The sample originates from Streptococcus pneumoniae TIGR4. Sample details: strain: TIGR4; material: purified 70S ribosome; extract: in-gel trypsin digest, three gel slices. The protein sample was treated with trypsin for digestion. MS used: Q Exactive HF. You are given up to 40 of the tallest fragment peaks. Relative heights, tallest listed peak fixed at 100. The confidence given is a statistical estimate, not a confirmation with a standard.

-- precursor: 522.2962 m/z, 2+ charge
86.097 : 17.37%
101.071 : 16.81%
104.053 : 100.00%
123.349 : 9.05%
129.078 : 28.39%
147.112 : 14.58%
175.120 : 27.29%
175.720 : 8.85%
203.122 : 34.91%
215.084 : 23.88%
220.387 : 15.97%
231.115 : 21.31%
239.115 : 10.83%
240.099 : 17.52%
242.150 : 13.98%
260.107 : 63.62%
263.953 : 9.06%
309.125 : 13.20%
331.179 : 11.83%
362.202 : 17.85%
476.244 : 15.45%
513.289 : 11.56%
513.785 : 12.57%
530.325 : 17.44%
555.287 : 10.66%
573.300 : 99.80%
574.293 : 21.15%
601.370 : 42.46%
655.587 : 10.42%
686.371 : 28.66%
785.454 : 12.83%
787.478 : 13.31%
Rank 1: QQSVAIIER 98%
PTMs: none | Elemental formula: C44H78N14O15 | Monoisotopic mass: 1042.5771 Da | Precursor mass error: +0.7 ppm | Bond coverage: 4 of 8 | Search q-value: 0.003 | Protein's organism: Streptococcus pneumoniae | Residues the ladder does not order: S3-V4, I6-E8
Ion assignments:
86.097 : 17.37% [imm(L/I)]
101.071 : 16.81% [a1]
104.053 : 100.00% [none]
123.349 : 9.05% [none]
129.078 : 28.39% [none]
147.112 : 14.58% [none]
175.120 : 27.29% [y1]
175.720 : 8.85% [none]
203.122 : 34.91% [none]
215.084 : 23.88% [none]
220.387 : 15.97% [none]
231.115 : 21.31% [none]
239.115 : 10.83% [b2-H2O]
240.099 : 17.52% [b2-NH3]
242.150 : 13.98% [none]
260.107 : 63.62% [none]
263.953 : 9.06% [none]
309.125 : 13.20% [none]
331.179 : 11.83% [none]
362.202 : 17.85% [none]
476.244 : 15.45% [none]
513.289 : 11.56% [precursor-H2O²⁺]
513.785 : 12.57% [precursor-NH3²⁺]
530.325 : 17.44% [y4]
555.287 : 10.66% [none]
573.300 : 99.80% [none]
574.293 : 21.15% [none]
601.370 : 42.46% [y5]
655.587 : 10.42% [none]
686.371 : 28.66% [none]
785.454 : 12.83% [none]
787.478 : 13.31% [y7]
Further peaks fit a co-eluting peptide: GAMVLPNGTGK/2 at m/z 522.78, with 147.112 -> y1, 260.107 -> b3, 362.202 -> y4, 476.244 -> y5, 573.300 -> y6, 785.454 -> y8